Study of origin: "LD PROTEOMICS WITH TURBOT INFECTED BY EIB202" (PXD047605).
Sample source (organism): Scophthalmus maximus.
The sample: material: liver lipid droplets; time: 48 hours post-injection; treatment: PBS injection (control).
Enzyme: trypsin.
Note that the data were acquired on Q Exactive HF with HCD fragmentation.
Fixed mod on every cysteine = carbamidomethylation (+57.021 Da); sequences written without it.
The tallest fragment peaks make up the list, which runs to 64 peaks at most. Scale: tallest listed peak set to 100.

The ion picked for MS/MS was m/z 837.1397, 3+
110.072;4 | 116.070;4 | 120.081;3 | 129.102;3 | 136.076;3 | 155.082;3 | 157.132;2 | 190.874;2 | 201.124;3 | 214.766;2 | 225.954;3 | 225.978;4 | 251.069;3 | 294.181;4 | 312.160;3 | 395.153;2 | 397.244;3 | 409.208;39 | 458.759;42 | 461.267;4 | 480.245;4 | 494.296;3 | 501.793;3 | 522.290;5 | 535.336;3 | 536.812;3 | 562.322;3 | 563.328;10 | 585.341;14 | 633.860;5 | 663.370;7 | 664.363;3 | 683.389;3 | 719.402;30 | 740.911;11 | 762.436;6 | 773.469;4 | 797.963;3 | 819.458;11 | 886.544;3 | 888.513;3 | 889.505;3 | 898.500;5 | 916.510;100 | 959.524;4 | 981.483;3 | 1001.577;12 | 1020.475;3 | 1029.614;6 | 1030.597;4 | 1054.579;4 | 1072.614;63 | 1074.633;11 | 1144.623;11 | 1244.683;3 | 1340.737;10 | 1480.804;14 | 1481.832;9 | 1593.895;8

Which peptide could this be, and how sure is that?
1. LAGAIHPLLDAPPVDIPGVTTGSLGK (99%)

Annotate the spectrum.
110.072 H immonium; 129.102 y1-H2O; 155.082 int PG; 157.132 a2; 201.124 int VT; 294.181 int PPV; 409.208 int PPVD; 458.759 y10++; 461.267 y5; 522.290 int PPVDI; 535.336 a6; 536.812 b11++; 562.322 y6; 563.328 b6; 585.341 b12++; 633.860 b13++; 663.370 y7; 683.389 b14++; 719.402 y15++; 740.911 b15++; 762.436 y8; 773.469 b8; 819.458 y9; 886.544 b9; 898.500 y10-H2O; 916.510 y10; 1001.577 b10; 1029.614 y11; 1072.614 b11; 1144.623 y12; 1340.737 y14; 1480.804 b15; 1593.895 b16

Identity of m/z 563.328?
Identity of m/z 563.328: b6 - the first 6 residues (LAGAIH), charge 1+.

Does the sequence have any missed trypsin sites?
No, none.